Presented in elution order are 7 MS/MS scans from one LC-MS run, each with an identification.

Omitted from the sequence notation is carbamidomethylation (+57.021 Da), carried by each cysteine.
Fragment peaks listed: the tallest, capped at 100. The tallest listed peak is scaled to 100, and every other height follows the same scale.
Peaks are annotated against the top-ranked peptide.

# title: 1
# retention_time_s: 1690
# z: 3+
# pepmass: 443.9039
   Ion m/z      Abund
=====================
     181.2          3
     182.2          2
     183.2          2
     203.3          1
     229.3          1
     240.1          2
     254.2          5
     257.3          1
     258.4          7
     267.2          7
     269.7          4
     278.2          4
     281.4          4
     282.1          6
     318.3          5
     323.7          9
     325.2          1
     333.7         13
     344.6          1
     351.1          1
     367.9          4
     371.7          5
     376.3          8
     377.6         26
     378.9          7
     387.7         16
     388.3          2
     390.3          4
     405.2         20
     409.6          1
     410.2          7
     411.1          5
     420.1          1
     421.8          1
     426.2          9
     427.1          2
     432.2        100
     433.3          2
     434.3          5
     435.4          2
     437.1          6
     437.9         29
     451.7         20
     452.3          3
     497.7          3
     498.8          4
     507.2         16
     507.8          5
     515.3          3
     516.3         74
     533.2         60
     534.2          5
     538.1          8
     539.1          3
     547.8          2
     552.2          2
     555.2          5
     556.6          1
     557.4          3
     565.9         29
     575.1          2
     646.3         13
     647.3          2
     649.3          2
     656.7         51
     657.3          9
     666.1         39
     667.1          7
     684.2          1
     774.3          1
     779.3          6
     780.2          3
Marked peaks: 405.2 is y3 +SHR[+6.0201], 533.2 is y4 +Q, 646.3 is y5 +I, 323.7 is y5 2+, 387.7 is y6 2+ +Q, 451.7 is y7 2+ +Q, 516.3 is y8 2+ +E, 565.9 is y9 2+ +V, 377.6 is y9 3+, 282.1 is b3-NH3, 410.2 is b4-H2O, 333.7 is b6-H2O 2+, 507.2 is b9 2+ or y8-H2O 2+, 437.9 is p-H2O 3+, 534.2 is y4 13C, 647.3 is y5 13C
Best hit: QAVEQQIQSHR[+6.0201]
Est. probability: 99%
Explained intensity: 48%

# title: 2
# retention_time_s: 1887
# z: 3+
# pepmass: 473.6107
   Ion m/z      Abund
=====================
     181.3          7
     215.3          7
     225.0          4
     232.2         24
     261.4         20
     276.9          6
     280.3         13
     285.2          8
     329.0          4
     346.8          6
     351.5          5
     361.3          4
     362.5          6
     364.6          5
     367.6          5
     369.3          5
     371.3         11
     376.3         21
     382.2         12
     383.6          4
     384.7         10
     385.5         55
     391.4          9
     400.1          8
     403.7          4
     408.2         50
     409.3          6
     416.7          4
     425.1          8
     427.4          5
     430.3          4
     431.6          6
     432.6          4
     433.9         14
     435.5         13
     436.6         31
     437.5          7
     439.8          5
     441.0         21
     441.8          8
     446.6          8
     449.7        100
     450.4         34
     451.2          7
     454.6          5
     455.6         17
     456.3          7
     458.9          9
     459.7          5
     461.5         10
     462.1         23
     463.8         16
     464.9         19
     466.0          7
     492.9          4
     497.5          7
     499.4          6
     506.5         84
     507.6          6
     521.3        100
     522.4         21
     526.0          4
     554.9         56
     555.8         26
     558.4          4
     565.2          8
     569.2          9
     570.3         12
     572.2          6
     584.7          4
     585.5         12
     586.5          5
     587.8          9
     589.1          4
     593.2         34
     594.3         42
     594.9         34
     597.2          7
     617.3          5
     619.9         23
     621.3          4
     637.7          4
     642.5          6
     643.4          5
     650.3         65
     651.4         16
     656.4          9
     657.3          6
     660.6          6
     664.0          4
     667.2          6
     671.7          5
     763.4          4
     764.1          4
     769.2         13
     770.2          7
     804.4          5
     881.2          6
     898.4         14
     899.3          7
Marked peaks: 408.2 is y3 +QVR[+6.0201], 521.3 is y4 +L, 261.4 is y4 2+, 650.3 is y5 +E, 763.4 is y6 +L, 382.2 is y6 2+, 594.3 is y10 2+, 232.2 is b2 +K[+6.0201]P, 569.2 is b5 +HAE, 656.4 is b6 +S, 385.5 is b7 2+ +L, 898.4 is b8 +E, 449.7 is b8 2+, 506.5 is b9 2+ +L, 570.3 is b10 2+ +Q, 619.9 is b11 2+ +V, 376.3 is b7-H2O 2+, 409.3 is y3 13C, 522.4 is y4 13C, 651.4 is y5 13C, 899.3 is b8 13C
Best hit: K[+6.0201]PHAESLELQVR[+6.0201]
Est. probability: 99%
Explained intensity: 48%

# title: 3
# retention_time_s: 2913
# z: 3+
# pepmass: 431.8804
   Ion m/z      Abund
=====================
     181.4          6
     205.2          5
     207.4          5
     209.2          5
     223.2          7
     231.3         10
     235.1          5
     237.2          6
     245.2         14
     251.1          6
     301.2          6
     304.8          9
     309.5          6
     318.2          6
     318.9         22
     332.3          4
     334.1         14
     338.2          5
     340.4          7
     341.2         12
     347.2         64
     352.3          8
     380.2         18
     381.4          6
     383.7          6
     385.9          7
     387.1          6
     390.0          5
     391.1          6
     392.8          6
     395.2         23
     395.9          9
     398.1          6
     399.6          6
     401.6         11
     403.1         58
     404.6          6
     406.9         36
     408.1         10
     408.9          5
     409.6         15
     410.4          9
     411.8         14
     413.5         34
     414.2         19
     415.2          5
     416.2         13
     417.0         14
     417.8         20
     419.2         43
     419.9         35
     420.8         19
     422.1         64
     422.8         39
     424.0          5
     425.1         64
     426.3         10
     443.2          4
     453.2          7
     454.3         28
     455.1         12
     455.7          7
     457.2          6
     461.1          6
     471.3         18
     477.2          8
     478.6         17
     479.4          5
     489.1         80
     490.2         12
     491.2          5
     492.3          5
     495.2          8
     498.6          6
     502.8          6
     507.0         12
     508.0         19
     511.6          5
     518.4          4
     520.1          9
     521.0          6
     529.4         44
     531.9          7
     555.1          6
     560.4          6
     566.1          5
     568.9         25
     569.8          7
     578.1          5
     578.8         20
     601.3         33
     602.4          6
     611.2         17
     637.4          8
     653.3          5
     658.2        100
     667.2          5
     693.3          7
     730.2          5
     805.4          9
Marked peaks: 341.2 is y2 +CR[+6.0201], 454.3 is y3 +I, 601.3 is y4 +F, 658.2 is y5 +G, 805.4 is y6 +F, 403.1 is y6 2+, 529.4 is y8 2+ +DH, 578.8 is y9 2+ +V, 237.2 is b2 +HV, 352.3 is b3 +D, 489.1 is b4 +H, 245.2 is b4 2+, 318.9 is b5 2+ +F, 693.3 is b6 +G, 347.2 is b6 2+, 334.1 is b3-H2O, 411.8 is b7-H2O 2+, 455.1 is y3 13C, 490.2 is b4 13C, 602.4 is y4 13C
Best hit: HVDHFGFICR[+6.0201]
Est. probability: 99%
Explained intensity: 38%

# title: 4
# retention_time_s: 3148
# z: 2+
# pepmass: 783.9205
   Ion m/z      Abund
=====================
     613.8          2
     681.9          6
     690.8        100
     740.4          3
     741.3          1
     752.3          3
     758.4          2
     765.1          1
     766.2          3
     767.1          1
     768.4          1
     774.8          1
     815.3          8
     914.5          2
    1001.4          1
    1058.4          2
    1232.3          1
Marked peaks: 758.4 is y8, 815.3 is y9 +G, 914.5 is y10 +V, 1058.4 is y12 +GS, 613.8 is y14 2+ +PA, 690.8 is y16 2+ +PG, 752.3 is b9, 740.4 is y8-H2O, 681.9 is y16-H2O 2+
Best hit: GEPGPAGSVGPVGAVGPR[+6.0201]
Est. probability: 90%
Explained intensity: 92%

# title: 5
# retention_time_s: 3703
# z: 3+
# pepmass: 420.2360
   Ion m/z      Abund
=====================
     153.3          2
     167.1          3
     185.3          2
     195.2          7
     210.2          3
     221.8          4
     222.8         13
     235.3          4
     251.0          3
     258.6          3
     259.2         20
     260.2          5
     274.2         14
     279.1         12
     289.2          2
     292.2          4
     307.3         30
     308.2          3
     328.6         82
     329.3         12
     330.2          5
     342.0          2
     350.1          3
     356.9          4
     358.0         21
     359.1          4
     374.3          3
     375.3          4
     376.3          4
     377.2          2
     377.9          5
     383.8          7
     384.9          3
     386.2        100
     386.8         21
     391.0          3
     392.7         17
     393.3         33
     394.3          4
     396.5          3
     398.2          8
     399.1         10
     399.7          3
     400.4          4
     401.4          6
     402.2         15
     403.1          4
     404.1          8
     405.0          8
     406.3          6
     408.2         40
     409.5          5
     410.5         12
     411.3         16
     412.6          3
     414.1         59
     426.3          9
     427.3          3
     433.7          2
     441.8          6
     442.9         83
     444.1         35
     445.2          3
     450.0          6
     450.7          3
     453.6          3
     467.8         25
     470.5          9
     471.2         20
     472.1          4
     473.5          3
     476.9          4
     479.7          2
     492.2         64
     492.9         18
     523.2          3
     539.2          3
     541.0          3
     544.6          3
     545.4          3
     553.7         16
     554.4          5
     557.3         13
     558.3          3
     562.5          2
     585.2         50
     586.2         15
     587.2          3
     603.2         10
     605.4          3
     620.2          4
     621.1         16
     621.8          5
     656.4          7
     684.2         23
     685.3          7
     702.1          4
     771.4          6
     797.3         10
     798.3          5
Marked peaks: 210.2 is y2 +GK[+6.0201], 307.3 is y3 +P, 222.8 is y4 2+ +H, 557.3 is y5 +L, 279.1 is y5 2+, 656.4 is y6 +V, 771.4 is y7 +D, 386.2 is y7 2+, 442.9 is y8 2+ +I, 492.2 is y9 2+ +V, 603.2 is b5, 408.2 is b7 2+ +VL, 553.7 is b10 2+ +HPG, 426.3 is y4-H2O, 471.2 is b4-NH3, 467.8 is b8-H2O 2+, 328.6 is y6 2+ or y9 3+, 472.1 is b4-NH3 13C, 558.3 is y5 13C
Best hit: QM[+15.9949]VIDVLHPGK[+6.0201]
Est. probability: 99%
Explained intensity: 45%

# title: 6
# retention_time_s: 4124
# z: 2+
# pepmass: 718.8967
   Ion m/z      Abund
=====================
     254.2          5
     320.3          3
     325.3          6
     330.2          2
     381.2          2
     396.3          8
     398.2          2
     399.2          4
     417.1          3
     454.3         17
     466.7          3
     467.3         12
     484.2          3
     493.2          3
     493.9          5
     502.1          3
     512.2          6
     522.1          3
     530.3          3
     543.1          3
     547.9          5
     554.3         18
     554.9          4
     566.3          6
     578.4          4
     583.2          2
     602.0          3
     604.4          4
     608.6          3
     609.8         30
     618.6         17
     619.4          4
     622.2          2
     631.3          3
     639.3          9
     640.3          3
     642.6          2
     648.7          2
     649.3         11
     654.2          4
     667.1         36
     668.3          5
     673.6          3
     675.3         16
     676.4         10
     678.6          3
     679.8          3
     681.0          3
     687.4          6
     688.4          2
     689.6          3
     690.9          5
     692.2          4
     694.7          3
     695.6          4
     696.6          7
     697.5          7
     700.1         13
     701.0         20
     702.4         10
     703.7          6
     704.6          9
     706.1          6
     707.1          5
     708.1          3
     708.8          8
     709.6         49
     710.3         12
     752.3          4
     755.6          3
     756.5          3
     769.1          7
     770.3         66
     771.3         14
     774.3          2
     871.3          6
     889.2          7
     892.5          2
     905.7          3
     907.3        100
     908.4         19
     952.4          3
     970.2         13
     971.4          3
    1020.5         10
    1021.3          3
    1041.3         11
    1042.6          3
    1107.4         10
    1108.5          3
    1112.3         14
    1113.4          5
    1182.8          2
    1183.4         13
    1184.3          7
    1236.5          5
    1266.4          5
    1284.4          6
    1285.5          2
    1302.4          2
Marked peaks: 467.3 is y5, 566.3 is y6 +V, 770.3 is y8 +GF, 907.3 is y9 +H, 454.3 is y9 2+, 1020.5 is y10 +L, 1107.4 is y11 +S, 554.3 is y11 2+, 1236.5 is y12 +E, 618.6 is y12 2+, 675.3 is y13 2+ +L, 417.1 is b4, 667.1 is b6 +LH, 871.3 is b8 +GF, 970.2 is b9 +V, 1041.3 is b10 +A, 1112.3 is b11 +A, 1183.4 is b12 +A, 752.3 is y8-H2O, 609.8 is y12-H2O 2+, 706.1 is b7-H2O, 502.1 is a5, 639.3 is a6, 709.6 is p-H2O 2+, 771.3 is y8 13C, 908.4 is y9 13C, 971.4 is b9 13C, 1021.3 is y10 13C, 1108.5 is y11 13C, 1113.4 is b11 13C, 1184.3 is b12 13C
Best hit: SLESLHGFVAAATK[+6.0201]
Est. probability: 99%
Explained intensity: 62%

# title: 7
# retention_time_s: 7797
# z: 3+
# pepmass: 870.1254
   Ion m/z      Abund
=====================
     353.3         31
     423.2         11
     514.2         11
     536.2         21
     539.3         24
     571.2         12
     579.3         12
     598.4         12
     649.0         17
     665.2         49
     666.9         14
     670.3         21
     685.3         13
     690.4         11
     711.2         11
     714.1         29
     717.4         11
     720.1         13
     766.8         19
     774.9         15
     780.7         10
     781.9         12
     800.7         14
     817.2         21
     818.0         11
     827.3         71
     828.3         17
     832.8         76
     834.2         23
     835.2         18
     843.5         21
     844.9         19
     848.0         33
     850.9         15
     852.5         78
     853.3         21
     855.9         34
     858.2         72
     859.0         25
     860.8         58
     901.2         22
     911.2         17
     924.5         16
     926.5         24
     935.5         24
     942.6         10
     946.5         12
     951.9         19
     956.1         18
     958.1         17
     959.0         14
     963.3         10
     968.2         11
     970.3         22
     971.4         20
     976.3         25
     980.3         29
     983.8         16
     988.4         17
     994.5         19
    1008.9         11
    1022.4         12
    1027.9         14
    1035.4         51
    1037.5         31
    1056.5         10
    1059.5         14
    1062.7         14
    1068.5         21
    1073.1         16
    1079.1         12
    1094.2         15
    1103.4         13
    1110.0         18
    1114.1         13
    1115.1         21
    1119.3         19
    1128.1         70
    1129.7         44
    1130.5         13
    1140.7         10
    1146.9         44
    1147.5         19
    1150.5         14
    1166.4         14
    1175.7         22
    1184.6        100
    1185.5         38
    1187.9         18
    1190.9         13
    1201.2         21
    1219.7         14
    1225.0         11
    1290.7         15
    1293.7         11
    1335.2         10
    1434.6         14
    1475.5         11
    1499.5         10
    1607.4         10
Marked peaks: 353.3 is y3 +ISK[+6.0201], 539.3 is y4 +W, 670.3 is y5 +M, 926.5 is y7 +QQ, 766.8 is y13 2+, 1037.5 is y19 2+, 536.2 is b4, 963.3 is b9, 1147.5 is b11 +LA, 970.3 is b18 2+, 1035.4 is b19 2+ +M, 832.8 is b16-H2O 2+
Best hit: YSVWIGGSILASLSTFQQMWISK[+6.0201]
Est. probability: 99%
Explained intensity: 16%

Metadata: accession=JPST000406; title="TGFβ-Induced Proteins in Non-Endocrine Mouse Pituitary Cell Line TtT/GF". The sample material stems from Mus musculus. Recorded for this sample: strain: TtT/GF; material: cultured cells; silac mix: vehicle (light) and TGFβ (heavy); fraction: fraction 15. Cleavage enzyme: trypsin. These spectra were measured on LTQ Orbitrap. Low-resolution MS/MS; allow 0.5 m/z on fragment masses.